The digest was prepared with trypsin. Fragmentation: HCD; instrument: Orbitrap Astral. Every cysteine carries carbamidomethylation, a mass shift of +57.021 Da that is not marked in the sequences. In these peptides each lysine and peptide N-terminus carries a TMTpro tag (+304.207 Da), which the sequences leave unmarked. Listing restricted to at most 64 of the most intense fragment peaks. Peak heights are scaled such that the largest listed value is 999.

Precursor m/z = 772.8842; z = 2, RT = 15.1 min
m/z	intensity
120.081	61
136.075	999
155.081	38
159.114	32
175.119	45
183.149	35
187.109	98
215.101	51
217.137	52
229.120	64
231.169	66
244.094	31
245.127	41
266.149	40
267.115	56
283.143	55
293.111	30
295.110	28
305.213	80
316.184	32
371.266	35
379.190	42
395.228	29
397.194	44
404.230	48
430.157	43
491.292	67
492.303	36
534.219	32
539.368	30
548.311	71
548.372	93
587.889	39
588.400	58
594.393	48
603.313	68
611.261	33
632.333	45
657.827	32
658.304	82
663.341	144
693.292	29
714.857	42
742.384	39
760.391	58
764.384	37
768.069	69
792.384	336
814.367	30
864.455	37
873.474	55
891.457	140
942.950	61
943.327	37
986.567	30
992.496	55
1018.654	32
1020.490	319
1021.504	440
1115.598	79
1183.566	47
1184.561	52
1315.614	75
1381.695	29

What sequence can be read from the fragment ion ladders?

The 2+ precursor at m/z 772.8842 corresponds to a neutral mass of 1543.754 Da.

b series, reading in from the N-terminus, initial value a proton (1.007):
b1 491.292: +490.285 = W with the terminal +304.21
b2 548.311: +57.019 = G
b3 663.341: +115.030 = D
b4 792.384: +129.043 = E
b5 891.457: +99.073 = V
b6 1020.490: +129.033 = E
b7 1183.566: +163.076 = Y
From the end of the b ladder to the whole peptide (MH+, less water): 343.18 = unidentified residues

Together the steps give WGDEVEY[343.18 Da], with each open stretch written as its mass.

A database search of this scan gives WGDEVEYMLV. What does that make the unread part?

MLV weighs 343.193, for the gap of 343.18.
Total: 1543.755 Da calculated, 1543.754 Da from the precursor.

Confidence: 0.99
Ion assignments:
imm Y: 136.075
internal-EV: 229.120
y2: 231.169
internal-YM-CO: 267.115
internal-EY: 293.111
internal-YM: 295.110
cleaved tag: 305.213
b1: 491.292
b2: 548.311
b3: 663.341
a4: 764.384
b4: 792.384
b5: 891.457
a6: 992.496
b6: 1020.490
b7: 1183.566
b7 13C: 1184.561